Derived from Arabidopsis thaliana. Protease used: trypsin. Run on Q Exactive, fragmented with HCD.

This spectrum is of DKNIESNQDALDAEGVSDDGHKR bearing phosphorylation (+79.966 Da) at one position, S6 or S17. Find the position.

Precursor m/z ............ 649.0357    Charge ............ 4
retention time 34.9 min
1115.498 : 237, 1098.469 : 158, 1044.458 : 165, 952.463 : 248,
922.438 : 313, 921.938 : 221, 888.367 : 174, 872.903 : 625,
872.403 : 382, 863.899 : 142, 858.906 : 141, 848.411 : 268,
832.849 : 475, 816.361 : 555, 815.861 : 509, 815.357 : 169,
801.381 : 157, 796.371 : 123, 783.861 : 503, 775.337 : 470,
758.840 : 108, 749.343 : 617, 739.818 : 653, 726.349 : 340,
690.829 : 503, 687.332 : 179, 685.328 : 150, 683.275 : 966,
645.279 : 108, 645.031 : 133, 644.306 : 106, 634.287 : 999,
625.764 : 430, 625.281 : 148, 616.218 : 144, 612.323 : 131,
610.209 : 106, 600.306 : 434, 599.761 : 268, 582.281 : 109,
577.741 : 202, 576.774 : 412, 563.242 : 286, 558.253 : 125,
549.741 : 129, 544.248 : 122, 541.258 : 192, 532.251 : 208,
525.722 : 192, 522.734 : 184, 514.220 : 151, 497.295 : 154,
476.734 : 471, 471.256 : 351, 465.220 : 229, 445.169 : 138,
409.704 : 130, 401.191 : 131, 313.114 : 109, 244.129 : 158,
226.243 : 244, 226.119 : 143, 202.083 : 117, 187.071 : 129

y12^2+ at 683.275, y13^2+ at 739.818 and y15^2+ at 832.849 can be explained by S17 but not by S6. The peptide is DKNIESNQDALDAEGVS[Phospho]DDGHKR, with the modification on S17.

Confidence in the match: 99%
Ions assigned:
| m/z | ion |
|---|---|
| 634.287 | y12-H3PO4^2+ |
| 683.275 | y12^2+ |
| 739.818 | y13^2+ |
| 783.861 | y15-H3PO4^2+ |
| 690.829 | y13-H3PO4^2+ |
| 832.849 | y15^2+ |
| 476.734 | y9-H3PO4^2+ |
| 775.337 | y14^2+ |
| 625.764 | y11^2+ |
| 576.774 | y11-H3PO4^2+ |
| 471.256 | b4 |
| 726.349 | y14-H3PO4^2+ |
| 952.463 | y9-H3PO4 |
| 1115.498 | b10 |
| 465.220 | b8^2+ |
| 541.258 | y10-H3PO4^2+ |
| 525.722 | y9^2+ |
| 522.734 | b9^2+ |
| 687.332 | b6 |
| 888.367 | y16-NH3^2+ |
| 1044.458 | b9 |
| 244.129 | b2 |
| 1098.469 | b10-NH3 |
| 801.381 | b7 |
| 497.295 | y4 |
| 514.220 | b9-NH3^2+ |
| 226.119 | b2-H2O |
| 445.169 | int SNQD |
| 401.191 | b7^2+ |
| 612.323 | y5 |
| 549.741 | b10-NH3^2+ |
| 187.071 | int DA |
| 558.253 | b10^2+ |
| 796.371 | y7-H3PO4 |
| 202.083 | int SN |